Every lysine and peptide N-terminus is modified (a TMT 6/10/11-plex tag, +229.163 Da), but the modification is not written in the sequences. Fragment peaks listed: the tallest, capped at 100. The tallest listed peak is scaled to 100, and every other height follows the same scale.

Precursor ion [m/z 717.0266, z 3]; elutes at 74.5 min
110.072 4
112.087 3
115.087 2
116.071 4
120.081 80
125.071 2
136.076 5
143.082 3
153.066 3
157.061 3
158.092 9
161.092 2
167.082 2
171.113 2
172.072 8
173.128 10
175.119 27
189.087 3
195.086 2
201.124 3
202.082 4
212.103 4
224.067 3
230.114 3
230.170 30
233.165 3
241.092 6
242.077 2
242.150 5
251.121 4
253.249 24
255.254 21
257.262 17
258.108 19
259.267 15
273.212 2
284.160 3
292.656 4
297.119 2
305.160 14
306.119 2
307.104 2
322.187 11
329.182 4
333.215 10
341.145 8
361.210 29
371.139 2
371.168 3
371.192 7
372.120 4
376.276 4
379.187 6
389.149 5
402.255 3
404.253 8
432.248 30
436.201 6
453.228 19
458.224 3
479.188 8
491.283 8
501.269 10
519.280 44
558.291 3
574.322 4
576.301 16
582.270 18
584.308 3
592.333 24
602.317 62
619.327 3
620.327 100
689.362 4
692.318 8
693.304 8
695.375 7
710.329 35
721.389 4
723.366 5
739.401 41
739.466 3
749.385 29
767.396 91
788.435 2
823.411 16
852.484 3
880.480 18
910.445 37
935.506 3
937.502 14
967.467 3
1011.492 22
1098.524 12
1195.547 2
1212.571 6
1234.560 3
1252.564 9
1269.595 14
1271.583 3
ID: MASTFIGNSTSIQEMFR, probability 0.99
Formula: C90[13C]4H150N23[15N]O29S2; Share of listed intensity explained: 80%; Bonds covered: 16 of 16; Neutral mass: 2148.058 Da
Assignments: 620.327 [b4] | 767.396 [b5] | 120.081 [imm. F] | 602.317 [b4-H2O] | 519.280 [b3] | 739.401 [a5] | 910.445 [y7] | 710.329 [y5] | 230.170 [cleaved tag] | 432.248 [b2] | 749.385 [b5-H2O] | 361.210 [b1] | 175.119 [y1] | 592.333 [a4] | 1011.492 [y8] | 258.108 [QE internal] | 453.228 [y3] | 880.480 [b6] | 582.270 [y4] | 823.411 [y6] | 937.502 [b7] | 1269.595 [y11] | 305.160 [y2-NH3] | 1098.524 [y9] | 322.187 [y2] | 501.269 [b3-H2O] | 173.128 [SI-CO internal] | 333.215 [a1] | 1252.564 [y11-NH3] | 158.092 [y1-NH3] | 693.304 [y5-NH3] | 404.253 [a2] | 692.318 [y5-H2O] | 491.283 [a3] | 172.072 [GN internal] | 371.192 [IQE internal] | 436.201 [y3-NH3] | 1212.571 [y10] | 389.149 [QEM internal] | 242.150 [IQ internal] | 329.182 [SIQ internal] | 202.082 [NS internal] | 852.484 [a6] | 230.114 [QE-CO internal] | 458.224 [SIQE internal] | 201.124 [SI internal] | 189.087 [ST internal] | 112.087 [imm. R-NH3] | 171.113 [IG internal] | 1195.547 [y10-NH3] | 161.092 [ST-CO internal] | 371.139 [QEM-H2O internal]

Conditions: Organism of origin: Lathyrus oleraceus subsp. oleraceus. Recorded for this sample: material: seed protein isolate. The proteins were cleaved with trypsin. The data come from Q Exactive.